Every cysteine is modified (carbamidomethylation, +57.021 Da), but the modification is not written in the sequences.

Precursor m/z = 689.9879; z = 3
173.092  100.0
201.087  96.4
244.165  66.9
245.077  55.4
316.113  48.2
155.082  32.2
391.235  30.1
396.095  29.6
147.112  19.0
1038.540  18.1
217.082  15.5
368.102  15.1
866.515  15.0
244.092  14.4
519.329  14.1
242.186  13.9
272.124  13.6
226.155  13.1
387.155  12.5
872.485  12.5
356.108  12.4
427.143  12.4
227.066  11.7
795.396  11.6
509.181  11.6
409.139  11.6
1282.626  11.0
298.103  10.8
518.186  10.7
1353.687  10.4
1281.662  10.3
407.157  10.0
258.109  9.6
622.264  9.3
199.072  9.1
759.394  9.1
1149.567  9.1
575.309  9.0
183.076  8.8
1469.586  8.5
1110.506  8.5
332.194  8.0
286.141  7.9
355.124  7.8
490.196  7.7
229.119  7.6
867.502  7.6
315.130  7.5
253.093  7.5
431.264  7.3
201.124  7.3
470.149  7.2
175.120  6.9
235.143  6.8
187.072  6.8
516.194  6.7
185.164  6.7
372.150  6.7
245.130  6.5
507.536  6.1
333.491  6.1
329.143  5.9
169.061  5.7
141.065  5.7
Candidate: AEAEDEAADQGDAYIKFPK, probability 99%
Mods: none
Molecular formula: C90H134N22O34
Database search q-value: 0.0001
Order taken from the database: A1-E2, E4-D5, E6-D12, A13-I15
Matched peaks: a2 at 173.09, b2 at 201.09, y2 at 244.17, int(AED) at 316.11, y3 at 391.24, y1 at 147.11, y7 at 866.52, int(GDA) at 244.09, y4 at 519.33, b3 at 272.12, y2-H2O at 226.16, int(AED-H2O) at 298.10, int(GDAY) at 407.16, int(AAD) at 258.11, b2-H2O at 183.08, int(ADQ) at 315.13, b5 at 516.19, int(ADQG) at 372.15

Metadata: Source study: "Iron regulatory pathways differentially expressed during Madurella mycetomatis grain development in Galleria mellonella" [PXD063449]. Biological source: Madurella mycetomatis. enzyme=trypsin. The measurements used Q Exactive as the mass spectrometer and HCD for fragmentation.